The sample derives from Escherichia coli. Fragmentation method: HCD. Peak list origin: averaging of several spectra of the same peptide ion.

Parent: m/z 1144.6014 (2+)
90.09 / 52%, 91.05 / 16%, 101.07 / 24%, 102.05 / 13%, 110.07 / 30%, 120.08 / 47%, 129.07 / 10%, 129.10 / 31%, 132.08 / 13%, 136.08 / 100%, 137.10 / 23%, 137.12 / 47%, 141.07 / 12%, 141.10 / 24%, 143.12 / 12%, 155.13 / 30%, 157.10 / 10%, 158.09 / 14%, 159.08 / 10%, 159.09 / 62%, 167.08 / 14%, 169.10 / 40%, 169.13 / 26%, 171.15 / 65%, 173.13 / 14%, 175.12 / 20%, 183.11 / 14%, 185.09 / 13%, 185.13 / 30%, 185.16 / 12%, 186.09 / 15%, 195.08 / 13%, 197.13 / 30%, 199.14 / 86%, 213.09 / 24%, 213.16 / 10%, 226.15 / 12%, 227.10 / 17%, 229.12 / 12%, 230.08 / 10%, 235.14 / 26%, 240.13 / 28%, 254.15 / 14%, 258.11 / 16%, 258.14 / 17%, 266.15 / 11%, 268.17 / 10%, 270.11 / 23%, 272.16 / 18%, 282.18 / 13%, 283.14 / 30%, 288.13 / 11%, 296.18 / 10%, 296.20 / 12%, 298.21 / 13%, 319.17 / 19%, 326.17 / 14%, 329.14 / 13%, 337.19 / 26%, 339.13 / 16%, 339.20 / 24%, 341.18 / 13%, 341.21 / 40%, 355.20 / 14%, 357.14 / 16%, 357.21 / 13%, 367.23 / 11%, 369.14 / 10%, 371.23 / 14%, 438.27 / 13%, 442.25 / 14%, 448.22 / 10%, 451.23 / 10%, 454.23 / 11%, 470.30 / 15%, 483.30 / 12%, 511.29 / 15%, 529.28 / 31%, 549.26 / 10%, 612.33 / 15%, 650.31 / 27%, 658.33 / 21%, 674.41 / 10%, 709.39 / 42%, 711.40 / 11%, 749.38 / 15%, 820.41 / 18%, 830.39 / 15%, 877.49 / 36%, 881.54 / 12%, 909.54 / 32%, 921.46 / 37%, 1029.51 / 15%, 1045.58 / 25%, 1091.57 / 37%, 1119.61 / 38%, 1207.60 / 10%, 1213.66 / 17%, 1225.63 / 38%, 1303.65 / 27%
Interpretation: VVVTGLGM[Carbamidomethyl]LSPVGNTVE[Carbamidomethyl]STWK (confidence 45%) / [Carbamidomethyl]-VVVTGLGM[Carbamidomethyl]LSPVGNTVESTWK (confidence 10%) / anything else (confidence 45%)
Labelled peaks under the best match: 129.10 (y1-H2O+), 159.09 (imm(W)), 171.15 (a2+), 199.14 (b2+), 298.21 (b3+), 438.27 (b5-H2O+), 909.54 (b9-H2O+)